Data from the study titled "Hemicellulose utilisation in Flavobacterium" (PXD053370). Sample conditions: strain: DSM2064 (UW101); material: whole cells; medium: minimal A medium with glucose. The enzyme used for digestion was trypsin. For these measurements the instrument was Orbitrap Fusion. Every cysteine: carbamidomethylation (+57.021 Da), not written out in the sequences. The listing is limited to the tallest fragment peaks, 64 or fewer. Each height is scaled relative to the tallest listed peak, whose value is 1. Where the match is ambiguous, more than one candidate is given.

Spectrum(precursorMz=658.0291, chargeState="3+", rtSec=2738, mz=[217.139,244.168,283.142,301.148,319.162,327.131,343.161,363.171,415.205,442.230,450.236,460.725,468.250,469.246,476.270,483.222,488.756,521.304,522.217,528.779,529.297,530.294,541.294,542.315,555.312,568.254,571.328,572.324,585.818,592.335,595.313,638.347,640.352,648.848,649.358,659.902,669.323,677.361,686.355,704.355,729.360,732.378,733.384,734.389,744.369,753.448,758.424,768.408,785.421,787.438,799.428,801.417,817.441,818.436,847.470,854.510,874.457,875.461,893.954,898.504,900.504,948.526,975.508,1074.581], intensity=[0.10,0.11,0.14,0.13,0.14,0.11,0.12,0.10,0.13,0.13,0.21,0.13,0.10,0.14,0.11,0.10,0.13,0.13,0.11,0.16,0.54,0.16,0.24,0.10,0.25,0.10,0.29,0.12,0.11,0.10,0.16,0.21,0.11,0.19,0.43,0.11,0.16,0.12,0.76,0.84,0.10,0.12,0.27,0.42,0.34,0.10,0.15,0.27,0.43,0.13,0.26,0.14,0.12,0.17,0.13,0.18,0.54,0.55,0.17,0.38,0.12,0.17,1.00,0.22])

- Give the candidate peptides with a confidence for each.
  MLVNIDVLVTGLNNTLDK
Certainty: 99%

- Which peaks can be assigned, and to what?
  217.139 a2, 343.161 int NID, 442.230 int VNID, 476.270 y4, 571.328 b5, 585.818 y11-17^2, 669.323 b6-17, 686.355 b6, 704.355 y6, 785.421 b7, 799.428 y7-18, 817.441 y7, 874.457 y8, 875.461 y8+i, 898.504 b8, 975.508 y9, 1074.581 y10

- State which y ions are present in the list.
  y4, y6, y7, y8, y9 and y10.

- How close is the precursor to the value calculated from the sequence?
  The expected m/z is 658.0310, making the error -2.8 ppm.

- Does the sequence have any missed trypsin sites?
  No missed cleavages.